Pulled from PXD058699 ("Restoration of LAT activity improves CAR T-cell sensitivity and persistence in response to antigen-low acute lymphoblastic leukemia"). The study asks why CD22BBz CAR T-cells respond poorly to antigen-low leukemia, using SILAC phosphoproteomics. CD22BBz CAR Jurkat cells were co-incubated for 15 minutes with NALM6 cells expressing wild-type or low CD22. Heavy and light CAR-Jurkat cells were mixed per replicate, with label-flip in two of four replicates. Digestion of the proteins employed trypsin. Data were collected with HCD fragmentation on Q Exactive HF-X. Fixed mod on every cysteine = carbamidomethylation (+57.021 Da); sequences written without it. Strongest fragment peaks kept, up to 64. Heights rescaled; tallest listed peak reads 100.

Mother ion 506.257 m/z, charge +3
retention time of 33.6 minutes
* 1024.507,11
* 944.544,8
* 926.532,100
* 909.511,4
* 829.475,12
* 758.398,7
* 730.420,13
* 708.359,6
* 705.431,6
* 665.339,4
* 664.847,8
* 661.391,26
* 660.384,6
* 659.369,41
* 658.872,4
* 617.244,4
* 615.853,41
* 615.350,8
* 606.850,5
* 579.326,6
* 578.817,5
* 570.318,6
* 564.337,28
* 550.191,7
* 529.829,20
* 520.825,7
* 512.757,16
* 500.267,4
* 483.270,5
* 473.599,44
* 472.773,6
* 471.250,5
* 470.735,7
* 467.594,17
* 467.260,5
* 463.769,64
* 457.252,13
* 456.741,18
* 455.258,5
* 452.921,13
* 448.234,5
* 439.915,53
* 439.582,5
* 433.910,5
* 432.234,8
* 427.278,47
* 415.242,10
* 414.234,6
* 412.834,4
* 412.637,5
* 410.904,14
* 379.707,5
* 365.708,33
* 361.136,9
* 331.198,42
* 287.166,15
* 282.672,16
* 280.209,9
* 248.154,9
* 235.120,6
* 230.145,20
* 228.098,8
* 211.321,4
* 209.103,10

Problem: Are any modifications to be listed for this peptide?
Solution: Yes, it is modified: a SILAC label on K5, phosphorylation on S8 and a heavy SILAC label on R13.

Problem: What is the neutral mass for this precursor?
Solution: A neutral mass of 1515.749 Da follows from (m/z − 1.00728) × 3.

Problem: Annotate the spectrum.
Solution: 280.209 y2, 427.278 y3, 564.337 y4, 282.672 y4(2+), 661.391 y5, 331.198 y5(2+), 1024.507 y8, 512.757 y8(2+), 578.817 y9(2+), 664.847 y11(2+), 708.359 y12(2+), 361.136 b4, 730.420 y6-98, 365.708 y6-98(2+), 829.475 y7-98, 415.242 y7-98(2+), 926.532 y8-98, 463.769 y8-98(2+), 529.829 y9-98(2+), 615.853 y11-98(2+), 659.369 y12-98(2+), 228.098 b3-18, 758.398 b8-98, 379.707 b8-98(2+), 473.599 parent-98(3+), 235.120 int(PH), 248.154 int(DK[Label:2H(4)])

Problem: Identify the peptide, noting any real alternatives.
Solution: TSGDK[Label:2H(4)]PVS[Phospho]PHFVR[Label:13C(6)]
P(correct): 99%
Next best: -

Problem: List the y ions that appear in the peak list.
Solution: y2, y3, y4, y5, y8, y9, y11 and y12.

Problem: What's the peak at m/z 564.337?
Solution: The ion y4 accounts for m/z 564.337: the last 4 residues (HFVR), charge 1+.